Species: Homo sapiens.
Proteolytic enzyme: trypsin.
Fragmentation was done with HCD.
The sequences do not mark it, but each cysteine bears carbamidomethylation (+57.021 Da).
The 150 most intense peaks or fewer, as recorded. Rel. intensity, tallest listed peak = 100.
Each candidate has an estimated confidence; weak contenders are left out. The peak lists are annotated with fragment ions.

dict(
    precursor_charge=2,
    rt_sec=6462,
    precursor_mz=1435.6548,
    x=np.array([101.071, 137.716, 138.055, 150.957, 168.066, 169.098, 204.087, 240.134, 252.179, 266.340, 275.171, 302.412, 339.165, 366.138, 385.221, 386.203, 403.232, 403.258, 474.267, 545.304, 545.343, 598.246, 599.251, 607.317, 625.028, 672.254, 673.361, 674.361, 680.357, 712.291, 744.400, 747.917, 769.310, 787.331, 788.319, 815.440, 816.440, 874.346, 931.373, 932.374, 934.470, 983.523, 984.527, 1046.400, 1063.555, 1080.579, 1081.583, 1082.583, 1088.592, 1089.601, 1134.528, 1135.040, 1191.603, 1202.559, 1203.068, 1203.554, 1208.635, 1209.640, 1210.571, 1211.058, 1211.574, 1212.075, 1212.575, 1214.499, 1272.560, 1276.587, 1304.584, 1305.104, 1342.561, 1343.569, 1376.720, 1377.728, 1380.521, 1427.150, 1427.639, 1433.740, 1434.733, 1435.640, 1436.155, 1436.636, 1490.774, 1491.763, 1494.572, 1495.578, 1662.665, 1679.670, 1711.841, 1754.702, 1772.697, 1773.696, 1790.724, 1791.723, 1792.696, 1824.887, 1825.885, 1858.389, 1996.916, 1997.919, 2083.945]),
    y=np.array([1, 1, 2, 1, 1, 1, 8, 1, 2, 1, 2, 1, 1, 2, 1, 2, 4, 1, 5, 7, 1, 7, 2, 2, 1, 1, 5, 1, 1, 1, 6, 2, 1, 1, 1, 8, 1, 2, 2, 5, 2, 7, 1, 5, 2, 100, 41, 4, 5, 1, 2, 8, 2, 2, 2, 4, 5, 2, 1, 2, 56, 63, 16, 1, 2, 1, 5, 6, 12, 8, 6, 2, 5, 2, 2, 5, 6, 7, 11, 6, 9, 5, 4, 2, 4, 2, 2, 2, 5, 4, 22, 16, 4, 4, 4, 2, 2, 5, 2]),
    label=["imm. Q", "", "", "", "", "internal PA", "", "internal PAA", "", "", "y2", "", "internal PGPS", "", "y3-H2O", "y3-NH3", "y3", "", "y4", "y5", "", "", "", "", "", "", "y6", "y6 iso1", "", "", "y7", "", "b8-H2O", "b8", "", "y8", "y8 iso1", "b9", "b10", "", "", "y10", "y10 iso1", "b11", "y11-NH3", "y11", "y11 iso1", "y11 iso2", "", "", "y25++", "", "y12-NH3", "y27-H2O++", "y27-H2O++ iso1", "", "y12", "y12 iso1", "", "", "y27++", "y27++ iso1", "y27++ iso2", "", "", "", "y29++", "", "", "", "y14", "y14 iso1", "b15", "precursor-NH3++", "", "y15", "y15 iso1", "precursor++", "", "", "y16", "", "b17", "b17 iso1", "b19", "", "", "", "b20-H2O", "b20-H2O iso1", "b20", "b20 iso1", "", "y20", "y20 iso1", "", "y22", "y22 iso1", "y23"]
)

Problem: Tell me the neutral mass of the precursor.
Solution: Subtract 1.00728 from the m/z and multiply the result by 2: 2869.295 Da.

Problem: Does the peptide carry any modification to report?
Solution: Yes. To be listed: deamidation on N11.

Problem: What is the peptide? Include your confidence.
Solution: {"DFGEPGPSSGN(+0.98)GGGYGGPAQPPAAAQAAQQK": "99%"}

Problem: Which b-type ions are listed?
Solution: b8, b9, b10, b11, b15, b17, b19 and b20.